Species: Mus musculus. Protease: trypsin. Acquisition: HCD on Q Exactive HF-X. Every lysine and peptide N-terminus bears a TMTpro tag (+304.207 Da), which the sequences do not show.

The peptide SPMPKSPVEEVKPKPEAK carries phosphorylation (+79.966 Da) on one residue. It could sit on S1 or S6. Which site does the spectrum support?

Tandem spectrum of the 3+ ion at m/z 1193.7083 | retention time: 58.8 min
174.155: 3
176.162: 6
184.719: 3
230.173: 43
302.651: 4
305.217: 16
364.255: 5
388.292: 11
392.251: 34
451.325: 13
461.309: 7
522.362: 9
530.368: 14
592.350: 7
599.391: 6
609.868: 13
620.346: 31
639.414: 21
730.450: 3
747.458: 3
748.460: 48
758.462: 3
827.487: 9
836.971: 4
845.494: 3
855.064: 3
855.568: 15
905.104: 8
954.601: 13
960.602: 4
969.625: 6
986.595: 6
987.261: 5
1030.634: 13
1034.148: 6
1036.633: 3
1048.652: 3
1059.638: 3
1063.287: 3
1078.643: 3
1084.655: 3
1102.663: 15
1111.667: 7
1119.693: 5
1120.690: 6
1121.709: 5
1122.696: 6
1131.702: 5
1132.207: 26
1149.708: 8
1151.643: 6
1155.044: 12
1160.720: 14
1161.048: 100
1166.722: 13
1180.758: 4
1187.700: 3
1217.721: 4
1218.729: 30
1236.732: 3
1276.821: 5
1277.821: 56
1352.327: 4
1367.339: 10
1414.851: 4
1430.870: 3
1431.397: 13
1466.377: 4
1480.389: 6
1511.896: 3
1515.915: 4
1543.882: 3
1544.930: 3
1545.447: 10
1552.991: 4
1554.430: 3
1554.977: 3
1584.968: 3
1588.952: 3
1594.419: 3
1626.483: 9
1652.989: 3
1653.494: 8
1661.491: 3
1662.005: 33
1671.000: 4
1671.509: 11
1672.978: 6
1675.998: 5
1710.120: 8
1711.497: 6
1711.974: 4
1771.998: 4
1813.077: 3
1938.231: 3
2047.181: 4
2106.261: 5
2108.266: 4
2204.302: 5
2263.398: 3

Modified at S6: SPMPKS(ph)PVEEVKPKPEAK. Fits S6, not S1: b1 at 392.251, b3 at 620.346 and b5 at 1149.708.

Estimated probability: 99%
Marked peaks: whole tag 305.217 | a1 364.255 | b1 392.251 | y1 451.325 | a2 461.309 | y2 522.362 | PK internal 530.368 | a3 592.350 | b6-H3PO4 2+ 609.868 | b3 620.346 | y6 2+ 639.414 | y4-H2O 730.450 | y4 748.460 | PMPK internal 758.462 | b10-H3PO4 2+ 836.971 | y7 2+ 855.568 | y8 2+ 905.104 | y9 2+ 969.625 | PVEEVK internal 986.595 | y15 3+ 987.261 | y10 2+ 1034.148 | y17 3+ 1063.287 | b12-H3PO4 2+ 1102.663 | a5 1121.709 | b5-H2O 1131.702 | y12 2+ 1132.207 | b5 1149.708 | b12 2+ 1151.643 | parent-H3PO4 3+ 1161.048 | y13-H3PO4 2+ 1166.722 | y5 1180.758 | parent-H2O 3+ 1187.700 | b6-H3PO4 1218.729 | y6 1277.821 | b14-H3PO4 2+ 1367.339 | b8-H3PO4 1414.851 | y15-H3PO4 2+ 1431.397 | y15 2+ 1480.389 | b17-H3PO4 2+ 1515.915 | y17-H3PO4 2+ 1545.447 | y7 1710.120 | b11-H3PO4 1771.998 | y9 1938.231 | b12-H3PO4 2204.302 | y12 2263.398